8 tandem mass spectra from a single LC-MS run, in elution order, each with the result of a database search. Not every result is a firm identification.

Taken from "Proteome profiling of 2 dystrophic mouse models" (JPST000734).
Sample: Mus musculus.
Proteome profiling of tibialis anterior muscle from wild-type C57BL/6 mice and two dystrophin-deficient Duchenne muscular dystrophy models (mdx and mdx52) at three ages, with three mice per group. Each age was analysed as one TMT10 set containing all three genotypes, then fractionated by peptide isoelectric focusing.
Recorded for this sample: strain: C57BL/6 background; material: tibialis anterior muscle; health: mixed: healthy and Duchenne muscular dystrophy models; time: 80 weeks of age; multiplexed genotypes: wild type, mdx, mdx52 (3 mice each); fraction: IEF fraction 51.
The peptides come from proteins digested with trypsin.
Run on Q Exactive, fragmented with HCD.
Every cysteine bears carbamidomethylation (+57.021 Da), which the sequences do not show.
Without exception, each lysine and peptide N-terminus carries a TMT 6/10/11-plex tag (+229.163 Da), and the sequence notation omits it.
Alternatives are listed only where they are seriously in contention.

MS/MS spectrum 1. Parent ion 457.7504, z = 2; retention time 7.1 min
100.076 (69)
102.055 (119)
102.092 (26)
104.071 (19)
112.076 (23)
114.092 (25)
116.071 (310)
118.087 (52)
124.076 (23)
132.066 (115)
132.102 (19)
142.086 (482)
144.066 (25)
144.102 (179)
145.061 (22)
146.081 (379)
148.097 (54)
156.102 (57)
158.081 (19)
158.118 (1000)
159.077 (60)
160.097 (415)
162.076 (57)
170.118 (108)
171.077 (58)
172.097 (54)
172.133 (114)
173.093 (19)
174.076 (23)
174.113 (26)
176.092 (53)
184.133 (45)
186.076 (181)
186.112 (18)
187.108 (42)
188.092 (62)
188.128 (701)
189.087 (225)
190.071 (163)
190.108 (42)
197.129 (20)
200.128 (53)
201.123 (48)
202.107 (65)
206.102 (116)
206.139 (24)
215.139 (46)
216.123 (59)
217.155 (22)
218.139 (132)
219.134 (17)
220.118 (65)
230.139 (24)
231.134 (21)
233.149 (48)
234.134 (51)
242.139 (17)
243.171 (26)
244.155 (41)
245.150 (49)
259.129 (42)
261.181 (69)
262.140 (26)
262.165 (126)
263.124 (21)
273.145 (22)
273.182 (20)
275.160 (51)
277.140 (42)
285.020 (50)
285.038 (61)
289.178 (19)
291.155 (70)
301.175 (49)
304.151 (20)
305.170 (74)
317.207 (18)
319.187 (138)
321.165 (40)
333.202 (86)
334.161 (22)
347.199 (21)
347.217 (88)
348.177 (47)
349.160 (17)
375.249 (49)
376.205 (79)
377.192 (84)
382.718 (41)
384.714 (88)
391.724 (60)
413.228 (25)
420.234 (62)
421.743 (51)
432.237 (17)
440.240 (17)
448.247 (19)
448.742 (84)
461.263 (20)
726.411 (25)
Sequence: not identified

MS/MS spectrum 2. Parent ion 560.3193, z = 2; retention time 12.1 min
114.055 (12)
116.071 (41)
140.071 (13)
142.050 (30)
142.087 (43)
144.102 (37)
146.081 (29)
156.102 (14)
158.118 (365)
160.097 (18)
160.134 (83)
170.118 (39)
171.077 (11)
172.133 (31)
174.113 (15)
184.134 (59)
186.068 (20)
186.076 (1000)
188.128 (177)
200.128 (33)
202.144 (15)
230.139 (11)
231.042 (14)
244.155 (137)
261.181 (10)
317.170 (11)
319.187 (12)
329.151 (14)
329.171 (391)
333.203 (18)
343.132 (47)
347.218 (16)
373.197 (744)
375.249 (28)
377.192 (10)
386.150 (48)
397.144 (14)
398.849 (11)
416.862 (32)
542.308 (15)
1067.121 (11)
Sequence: none found

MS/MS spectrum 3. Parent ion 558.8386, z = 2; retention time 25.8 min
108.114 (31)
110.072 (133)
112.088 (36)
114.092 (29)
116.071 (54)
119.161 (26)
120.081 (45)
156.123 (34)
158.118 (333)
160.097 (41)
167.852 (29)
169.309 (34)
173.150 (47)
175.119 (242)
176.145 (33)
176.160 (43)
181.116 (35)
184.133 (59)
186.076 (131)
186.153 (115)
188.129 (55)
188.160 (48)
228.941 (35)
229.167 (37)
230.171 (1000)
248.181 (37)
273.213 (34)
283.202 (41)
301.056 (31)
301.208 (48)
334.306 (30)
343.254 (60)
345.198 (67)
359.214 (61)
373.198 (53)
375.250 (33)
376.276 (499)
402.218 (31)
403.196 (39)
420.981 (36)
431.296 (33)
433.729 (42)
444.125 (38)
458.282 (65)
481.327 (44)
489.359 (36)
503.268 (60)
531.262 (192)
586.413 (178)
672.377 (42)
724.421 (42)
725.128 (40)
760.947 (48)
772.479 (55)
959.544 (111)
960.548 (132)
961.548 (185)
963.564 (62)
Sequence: no confident match

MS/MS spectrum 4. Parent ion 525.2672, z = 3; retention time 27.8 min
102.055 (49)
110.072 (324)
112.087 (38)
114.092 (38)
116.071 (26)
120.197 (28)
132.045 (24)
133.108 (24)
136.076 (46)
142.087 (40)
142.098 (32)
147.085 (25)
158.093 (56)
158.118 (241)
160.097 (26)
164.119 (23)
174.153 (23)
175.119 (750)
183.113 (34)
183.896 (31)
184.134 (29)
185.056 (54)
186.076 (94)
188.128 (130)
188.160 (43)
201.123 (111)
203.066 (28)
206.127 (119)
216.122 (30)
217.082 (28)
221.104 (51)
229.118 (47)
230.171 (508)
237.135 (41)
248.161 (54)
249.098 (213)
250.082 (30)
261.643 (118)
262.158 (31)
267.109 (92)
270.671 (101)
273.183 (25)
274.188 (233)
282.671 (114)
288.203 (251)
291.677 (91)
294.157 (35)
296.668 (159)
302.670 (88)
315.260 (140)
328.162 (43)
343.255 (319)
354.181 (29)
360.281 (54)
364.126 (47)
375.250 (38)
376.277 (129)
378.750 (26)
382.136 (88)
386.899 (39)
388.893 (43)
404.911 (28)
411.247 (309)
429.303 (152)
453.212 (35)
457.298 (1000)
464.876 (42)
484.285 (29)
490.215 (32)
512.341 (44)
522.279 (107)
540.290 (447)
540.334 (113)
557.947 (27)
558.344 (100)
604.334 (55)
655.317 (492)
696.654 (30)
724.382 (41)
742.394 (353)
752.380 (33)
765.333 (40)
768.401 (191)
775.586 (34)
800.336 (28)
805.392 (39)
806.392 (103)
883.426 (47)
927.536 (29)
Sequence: LNM(+15.99)SDLDEHVR (prob. 99%)
Bonds covered: 10 of 10; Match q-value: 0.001
Peak identities: 457.298 = b2, 175.119 = y1, 230.171 = cleaved tag, 655.317 = y5, 540.290 = y4, 742.394 = b5-CH4SO, 110.072 = Imm-H, 343.255 = b1, 411.247 = y3, 274.188 = y2, 249.098 = internal EH-H2O, 768.401 = y6, 429.303 = a2, 315.260 = a1, 206.127 = y3++, 261.643 = y4-H2O++, 540.334 = b3-CH4SO, 201.123 = internal DL-CO, 522.279 = y4-H2O, 806.392 = b5, 267.109 = internal EH, 382.136 = internal DEH, 158.093 = y1-NH3, 604.334 = b3, 185.056 = internal SD-H2O, 102.055 = Imm-E, 229.118 = internal DL, 364.126 = internal DEH-H2O, 883.426 = y7, 328.162 = y5++, 237.135 = internal HV, 112.087 = Imm-R-NH3, 203.066 = internal SD

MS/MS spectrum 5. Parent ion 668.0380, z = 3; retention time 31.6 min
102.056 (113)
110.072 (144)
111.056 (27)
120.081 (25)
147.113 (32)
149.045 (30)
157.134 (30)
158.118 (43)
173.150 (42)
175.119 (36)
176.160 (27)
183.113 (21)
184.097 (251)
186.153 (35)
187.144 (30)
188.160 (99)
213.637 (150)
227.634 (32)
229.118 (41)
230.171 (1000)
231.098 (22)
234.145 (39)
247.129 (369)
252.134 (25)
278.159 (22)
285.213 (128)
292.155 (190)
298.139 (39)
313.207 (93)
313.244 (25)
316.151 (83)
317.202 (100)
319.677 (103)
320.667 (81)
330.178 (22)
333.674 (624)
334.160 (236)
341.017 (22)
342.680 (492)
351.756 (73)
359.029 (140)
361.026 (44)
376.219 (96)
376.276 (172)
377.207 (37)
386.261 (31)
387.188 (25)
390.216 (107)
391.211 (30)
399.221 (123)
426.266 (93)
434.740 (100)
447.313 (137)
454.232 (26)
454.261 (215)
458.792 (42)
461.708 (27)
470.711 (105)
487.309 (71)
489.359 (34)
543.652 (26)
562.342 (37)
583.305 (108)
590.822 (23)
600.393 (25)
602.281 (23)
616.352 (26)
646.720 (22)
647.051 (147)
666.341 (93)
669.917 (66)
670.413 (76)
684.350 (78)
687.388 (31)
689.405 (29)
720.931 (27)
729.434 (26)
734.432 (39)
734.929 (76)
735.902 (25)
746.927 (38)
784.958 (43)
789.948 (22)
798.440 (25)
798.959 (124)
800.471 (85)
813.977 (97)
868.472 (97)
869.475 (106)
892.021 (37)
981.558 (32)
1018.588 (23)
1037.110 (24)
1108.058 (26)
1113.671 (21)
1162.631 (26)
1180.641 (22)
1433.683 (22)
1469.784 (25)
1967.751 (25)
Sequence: none found

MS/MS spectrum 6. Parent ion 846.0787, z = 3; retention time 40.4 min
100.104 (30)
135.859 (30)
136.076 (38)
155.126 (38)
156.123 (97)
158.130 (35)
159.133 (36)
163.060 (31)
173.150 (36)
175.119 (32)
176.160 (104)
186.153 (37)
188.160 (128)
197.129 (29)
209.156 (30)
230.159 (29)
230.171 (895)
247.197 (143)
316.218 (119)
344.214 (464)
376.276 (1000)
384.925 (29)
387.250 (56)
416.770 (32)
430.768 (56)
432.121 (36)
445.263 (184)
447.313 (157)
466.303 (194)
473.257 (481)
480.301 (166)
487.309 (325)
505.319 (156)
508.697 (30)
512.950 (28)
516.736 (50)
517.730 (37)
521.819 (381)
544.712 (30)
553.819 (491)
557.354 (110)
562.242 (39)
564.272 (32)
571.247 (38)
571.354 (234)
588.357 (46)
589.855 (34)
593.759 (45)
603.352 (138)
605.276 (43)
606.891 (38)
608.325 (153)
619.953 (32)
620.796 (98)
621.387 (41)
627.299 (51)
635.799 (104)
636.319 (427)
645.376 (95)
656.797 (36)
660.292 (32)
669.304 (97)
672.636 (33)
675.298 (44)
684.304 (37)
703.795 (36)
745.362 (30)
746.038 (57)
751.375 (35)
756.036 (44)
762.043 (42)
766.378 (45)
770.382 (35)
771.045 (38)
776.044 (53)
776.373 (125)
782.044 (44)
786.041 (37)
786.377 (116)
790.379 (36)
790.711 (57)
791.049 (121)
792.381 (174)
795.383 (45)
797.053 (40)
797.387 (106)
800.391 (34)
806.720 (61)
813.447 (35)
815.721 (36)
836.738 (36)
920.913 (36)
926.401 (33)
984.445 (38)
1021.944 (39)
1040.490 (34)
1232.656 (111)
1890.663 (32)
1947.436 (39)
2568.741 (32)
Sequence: unassigned

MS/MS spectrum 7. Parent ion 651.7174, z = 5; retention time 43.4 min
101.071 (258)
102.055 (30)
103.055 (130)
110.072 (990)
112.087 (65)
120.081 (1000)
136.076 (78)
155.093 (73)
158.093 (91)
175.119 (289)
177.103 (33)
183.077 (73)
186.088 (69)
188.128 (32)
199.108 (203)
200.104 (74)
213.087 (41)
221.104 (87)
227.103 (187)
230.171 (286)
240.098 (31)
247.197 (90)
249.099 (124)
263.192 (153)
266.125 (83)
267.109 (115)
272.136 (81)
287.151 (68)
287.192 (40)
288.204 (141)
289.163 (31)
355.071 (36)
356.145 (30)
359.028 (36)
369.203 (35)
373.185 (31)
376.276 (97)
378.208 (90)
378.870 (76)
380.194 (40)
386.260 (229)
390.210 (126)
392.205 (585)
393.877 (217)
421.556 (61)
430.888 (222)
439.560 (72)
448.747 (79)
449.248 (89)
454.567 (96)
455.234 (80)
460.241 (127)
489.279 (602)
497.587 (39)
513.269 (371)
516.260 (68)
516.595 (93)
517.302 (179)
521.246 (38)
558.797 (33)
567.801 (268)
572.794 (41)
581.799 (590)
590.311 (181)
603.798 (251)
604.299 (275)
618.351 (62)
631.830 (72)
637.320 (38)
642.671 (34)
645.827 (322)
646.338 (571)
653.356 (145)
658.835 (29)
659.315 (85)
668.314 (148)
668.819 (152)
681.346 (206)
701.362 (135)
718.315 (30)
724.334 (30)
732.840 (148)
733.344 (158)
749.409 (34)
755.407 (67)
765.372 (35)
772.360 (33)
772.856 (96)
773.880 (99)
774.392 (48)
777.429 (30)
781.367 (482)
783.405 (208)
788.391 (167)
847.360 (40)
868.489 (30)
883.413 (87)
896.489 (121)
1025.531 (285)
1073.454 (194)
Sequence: GVMEHLEHQAQGFPEEFRDSPDVTNR (prob. 99%)
Bonds covered: 22 of 25; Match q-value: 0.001
Peak identities: 120.081 = Imm-F, 110.072 = Imm-H, 489.279 = y4, 581.799 = b8++, 392.205 = b5++, 646.338 = b4, 781.367 = y13++, 513.269 = b7++, 645.827 = b9++, 175.119 = y1, 230.171 = cleaved tag, 1025.531 = b7, 604.299 = y10++ iso1, 101.071 = Imm-Q, 603.798 = y10++, 386.260 = b2, 430.888 = b9+++, 783.405 = b5, 681.346 = b10++, 199.108 = internal PE-CO, 227.103 = internal PE, 517.302 = b3, 788.391 = y7, 733.344 = y12++ iso1, 668.819 = y11++ iso1, 668.314 = y11++, 732.840 = y12++, 701.362 = y6, 390.210 = y3, 249.099 = internal EH-H2O, 896.489 = b6, 267.109 = internal EH, 773.880 = b12++, 454.567 = b10+++, 772.856 = y13-NH3++, 516.595 = b12+++ iso1, 158.093 = y1-NH3, 449.248 = b6++ iso1, 883.413 = y15++, 659.315 = y11-H2O++, 266.125 = internal HQ, 272.136 = y2-NH3, 448.747 = b6++, 200.104 = internal QA, 186.088 = internal QG, 516.260 = b12+++, 755.407 = a5, 112.087 = Imm-R-NH3, 618.351 = a4, 213.087 = internal PD, 572.794 = b8-H2O++, 380.194 = internal EHL, 287.192 = b1, 637.320 = b9-NH3++, 521.246 = y13+++, 765.372 = b12-NH3++, 772.360 = y13-H2O++, 289.163 = y2, 373.185 = y3-NH3, 356.145 = internal PEE, 868.489 = a6, 102.055 = Imm-E, 724.334 = y12-NH3++

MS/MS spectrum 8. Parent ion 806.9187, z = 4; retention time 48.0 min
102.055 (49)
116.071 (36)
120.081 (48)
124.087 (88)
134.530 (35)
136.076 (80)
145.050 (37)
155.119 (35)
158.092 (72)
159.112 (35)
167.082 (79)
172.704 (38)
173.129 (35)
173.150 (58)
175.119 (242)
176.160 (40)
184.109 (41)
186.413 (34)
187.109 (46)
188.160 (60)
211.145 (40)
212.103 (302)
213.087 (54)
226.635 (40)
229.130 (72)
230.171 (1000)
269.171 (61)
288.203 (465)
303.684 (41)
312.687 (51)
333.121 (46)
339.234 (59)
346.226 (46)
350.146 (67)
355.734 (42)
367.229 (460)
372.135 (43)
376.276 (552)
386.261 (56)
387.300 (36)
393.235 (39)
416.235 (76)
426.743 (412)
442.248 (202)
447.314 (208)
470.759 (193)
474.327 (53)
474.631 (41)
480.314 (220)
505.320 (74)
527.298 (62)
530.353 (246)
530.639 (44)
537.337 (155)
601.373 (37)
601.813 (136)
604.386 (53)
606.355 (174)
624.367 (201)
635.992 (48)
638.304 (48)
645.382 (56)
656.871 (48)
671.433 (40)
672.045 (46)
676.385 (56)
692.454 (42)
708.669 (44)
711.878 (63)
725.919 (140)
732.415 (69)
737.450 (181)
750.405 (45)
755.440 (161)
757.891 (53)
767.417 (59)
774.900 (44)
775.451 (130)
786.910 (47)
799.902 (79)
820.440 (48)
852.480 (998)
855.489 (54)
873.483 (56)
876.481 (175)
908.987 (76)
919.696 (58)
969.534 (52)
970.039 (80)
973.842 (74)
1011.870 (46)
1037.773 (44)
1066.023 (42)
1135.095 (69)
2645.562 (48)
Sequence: HIGSIDPNCSVSDVVKDAYDM(+15.99)AK (prob. 90%)
Bonds covered: 8 of 22; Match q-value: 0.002
Peak identities: 230.171 = cleaved tag, 852.480 = b6, 376.276 = y1, 367.229 = b1, 426.743 = b6++, 530.353 = y3-CH4SO, 480.314 = b2, 447.314 = y2, 624.367 = b4, 737.450 = b5, 606.355 = b4-H2O, 537.337 = b3, 136.076 = Imm-Y, 269.171 = b3++, 339.234 = a1, 645.382 = y4-CH4SO, 312.687 = b4++, 372.135 = internal PNC, 303.684 = b4-H2O++, 671.433 = internal DVVK